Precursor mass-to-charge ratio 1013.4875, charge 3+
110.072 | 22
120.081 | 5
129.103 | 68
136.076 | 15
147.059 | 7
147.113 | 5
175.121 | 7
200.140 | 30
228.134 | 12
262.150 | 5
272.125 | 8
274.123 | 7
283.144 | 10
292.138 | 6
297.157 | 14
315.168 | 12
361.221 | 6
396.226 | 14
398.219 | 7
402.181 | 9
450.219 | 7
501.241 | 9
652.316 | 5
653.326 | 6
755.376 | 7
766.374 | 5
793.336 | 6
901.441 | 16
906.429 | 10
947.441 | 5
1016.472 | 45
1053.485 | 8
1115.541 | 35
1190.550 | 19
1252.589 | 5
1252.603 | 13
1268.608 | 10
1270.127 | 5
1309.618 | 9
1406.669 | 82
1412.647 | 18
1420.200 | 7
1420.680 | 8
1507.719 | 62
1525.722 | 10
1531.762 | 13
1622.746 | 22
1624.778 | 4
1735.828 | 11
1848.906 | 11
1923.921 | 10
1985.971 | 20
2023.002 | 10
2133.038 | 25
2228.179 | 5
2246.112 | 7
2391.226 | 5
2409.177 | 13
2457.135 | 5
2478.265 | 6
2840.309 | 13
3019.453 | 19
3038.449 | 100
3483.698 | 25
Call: AKDGEEYIFHLIDTPGHVDFTYEVSR
Certainty: 0.99
Chemical formula: C138H200N34O44; Monoisotopic mass: 3037.4458 Da; Neutral mass: 3037.441 Da; Residues the ladder does not order: A1-K2, G4-E6, F20-T21, Y22-E23
Fragment matches: 110.072 immonium H, 120.081 immonium F, 136.076 immonium Y, 175.121 y(1), 200.140 b(2), 262.150 y(2), 292.138 int. PGH, 297.157 b(3)-H2O, 315.168 b(3), 361.221 y(3), 398.219 int. IFH, 652.316 b(11)^2+, 653.326 y(5), 766.374 b(13)^2+, 793.336 b(7), 901.441 y(7), 906.429 b(8), 1016.472 y(8), 1053.485 b(9), 1115.541 y(9), 1190.550 b(10), 1252.589 y(10), 1309.618 y(11), 1406.669 y(12), 1507.719 y(13), 1531.762 b(13), 1622.746 y(14), 1735.828 y(15), 1848.906 y(16), 1923.921 b(17), 1985.971 y(17), 2023.002 b(18), 2133.038 y(18), 2246.112 y(19), 2409.177 y(20), 3038.449 parent

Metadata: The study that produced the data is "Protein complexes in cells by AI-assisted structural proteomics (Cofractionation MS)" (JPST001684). Sample: Bacillus subtilis subsp. subtilis str. 168. Experimental condition: strain: 168. Peptides were produced with trypsin as the protease. Acquisition was done on Q Exactive.